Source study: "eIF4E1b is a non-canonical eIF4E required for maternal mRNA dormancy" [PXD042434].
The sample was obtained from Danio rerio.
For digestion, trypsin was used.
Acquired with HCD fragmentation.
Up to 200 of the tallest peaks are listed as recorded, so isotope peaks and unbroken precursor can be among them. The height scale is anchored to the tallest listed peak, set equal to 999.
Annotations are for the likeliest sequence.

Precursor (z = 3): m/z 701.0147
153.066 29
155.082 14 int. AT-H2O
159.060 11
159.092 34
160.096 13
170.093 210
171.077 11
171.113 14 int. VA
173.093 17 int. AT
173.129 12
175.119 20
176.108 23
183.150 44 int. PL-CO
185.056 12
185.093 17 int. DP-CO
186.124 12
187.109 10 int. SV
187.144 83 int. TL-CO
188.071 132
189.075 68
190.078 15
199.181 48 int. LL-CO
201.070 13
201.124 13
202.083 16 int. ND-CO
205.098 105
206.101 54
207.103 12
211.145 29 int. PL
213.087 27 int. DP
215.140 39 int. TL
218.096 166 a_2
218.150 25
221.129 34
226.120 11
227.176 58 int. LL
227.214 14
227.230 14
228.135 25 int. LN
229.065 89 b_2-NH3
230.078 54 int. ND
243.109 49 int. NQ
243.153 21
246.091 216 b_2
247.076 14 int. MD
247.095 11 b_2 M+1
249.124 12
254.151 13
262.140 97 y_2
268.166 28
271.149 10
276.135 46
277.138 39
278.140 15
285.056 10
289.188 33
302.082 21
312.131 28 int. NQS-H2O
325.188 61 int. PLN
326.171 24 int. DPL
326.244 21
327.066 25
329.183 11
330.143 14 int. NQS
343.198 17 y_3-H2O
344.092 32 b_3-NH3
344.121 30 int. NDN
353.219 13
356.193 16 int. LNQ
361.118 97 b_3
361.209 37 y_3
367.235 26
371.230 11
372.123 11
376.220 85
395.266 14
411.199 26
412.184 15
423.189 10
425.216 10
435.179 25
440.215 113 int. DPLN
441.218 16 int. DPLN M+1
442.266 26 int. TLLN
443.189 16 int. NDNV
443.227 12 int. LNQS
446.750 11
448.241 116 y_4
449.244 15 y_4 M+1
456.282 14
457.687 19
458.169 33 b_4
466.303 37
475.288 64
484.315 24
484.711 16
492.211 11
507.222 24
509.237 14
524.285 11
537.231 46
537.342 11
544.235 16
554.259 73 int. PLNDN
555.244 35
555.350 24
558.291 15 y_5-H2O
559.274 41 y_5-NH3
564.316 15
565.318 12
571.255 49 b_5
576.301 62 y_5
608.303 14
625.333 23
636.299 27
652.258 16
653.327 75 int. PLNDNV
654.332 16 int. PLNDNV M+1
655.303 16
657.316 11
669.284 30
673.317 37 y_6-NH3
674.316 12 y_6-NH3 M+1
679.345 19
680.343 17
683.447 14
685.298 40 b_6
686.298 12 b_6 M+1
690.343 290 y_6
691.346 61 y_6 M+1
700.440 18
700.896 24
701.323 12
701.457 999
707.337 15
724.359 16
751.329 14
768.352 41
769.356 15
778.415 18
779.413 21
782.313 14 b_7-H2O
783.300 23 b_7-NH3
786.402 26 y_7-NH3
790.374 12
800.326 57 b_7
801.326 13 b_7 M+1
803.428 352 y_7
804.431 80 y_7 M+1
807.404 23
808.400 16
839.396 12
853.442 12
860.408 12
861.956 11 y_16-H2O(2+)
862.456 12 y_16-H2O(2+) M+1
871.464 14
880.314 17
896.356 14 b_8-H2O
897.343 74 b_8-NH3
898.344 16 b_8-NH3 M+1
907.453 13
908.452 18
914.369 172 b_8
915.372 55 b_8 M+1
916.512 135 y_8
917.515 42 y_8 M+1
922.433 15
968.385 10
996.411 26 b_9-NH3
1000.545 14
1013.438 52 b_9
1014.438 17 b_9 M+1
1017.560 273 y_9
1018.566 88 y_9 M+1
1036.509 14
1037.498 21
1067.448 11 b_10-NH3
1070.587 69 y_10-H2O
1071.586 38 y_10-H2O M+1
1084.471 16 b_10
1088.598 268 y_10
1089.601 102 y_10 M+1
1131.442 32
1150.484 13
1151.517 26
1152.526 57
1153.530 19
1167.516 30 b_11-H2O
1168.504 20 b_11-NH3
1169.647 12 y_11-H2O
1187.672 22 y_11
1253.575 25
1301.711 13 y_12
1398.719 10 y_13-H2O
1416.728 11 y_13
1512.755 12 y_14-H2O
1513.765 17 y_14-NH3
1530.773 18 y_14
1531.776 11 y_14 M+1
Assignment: NMDPLNDNVATLLNQSVDK - 0.99
PTMs: none; Share of listed intensity explained: 57%; Backbone bonds with an ion: 16 of 18; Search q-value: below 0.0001; Protein: Myosin-9a isoform X1 (myh9a, A0A8M2BD16); Residues: 593-611
Looks chimeric with: FTDEEVDELFR (2+, m/z 700.32): y_1 175.119; b_2 249.124; y_4 564.316; y_5 679.345; y_6 778.415; y_7 907.453; y_9 1151.517